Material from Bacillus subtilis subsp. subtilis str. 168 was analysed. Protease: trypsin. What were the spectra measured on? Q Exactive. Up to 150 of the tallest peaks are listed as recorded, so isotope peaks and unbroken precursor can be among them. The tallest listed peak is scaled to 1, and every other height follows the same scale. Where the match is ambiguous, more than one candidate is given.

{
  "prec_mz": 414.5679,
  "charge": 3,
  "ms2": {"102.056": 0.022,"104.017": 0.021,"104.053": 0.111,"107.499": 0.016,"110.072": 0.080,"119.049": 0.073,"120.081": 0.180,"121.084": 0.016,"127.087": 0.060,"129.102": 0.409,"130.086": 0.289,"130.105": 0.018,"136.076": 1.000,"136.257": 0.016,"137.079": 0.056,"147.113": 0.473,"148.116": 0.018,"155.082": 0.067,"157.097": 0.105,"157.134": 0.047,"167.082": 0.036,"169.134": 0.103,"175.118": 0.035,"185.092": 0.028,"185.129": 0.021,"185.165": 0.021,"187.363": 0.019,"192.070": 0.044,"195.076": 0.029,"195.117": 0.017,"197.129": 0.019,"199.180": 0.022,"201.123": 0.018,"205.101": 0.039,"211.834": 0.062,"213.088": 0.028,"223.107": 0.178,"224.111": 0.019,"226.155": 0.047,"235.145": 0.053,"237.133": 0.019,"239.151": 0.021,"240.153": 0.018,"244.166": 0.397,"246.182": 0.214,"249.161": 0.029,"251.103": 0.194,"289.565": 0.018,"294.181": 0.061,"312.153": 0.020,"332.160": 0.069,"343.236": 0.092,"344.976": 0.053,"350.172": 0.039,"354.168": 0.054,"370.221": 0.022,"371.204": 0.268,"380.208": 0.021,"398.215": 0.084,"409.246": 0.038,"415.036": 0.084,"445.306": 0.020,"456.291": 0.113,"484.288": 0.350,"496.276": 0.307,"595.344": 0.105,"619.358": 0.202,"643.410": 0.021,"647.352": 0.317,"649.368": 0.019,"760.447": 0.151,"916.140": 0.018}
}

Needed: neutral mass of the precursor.
1240.682 Da, obtained as 3 × (m/z − 1.00728).

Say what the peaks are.
147.113: y1 +K, 246.182: y2 +V, 409.246: y3 +Y, 496.276: y4 +S, 595.344: y5 +V, 371.204: b3 +VRD, 484.288: b4 +L, 647.352: b5 +Y, 129.102: y1-H2O, 130.086: y1-NH3, 239.151: b2-NH3, 120.081: b2-NH3^2+, 456.291: a4, 619.358: a5, 223.107: internal-SY-CO, 251.103: internal-SY, 332.160: internal-YVS-H2O, 350.172: internal-YVS, 136.076: Y immonium, 130.105: y1-H2O iso1, 137.079: Y immonium iso1, 148.116: y1 iso1, 224.111: internal-SY-CO iso1

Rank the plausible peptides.
VRDLYVSYVK (confident, 99%)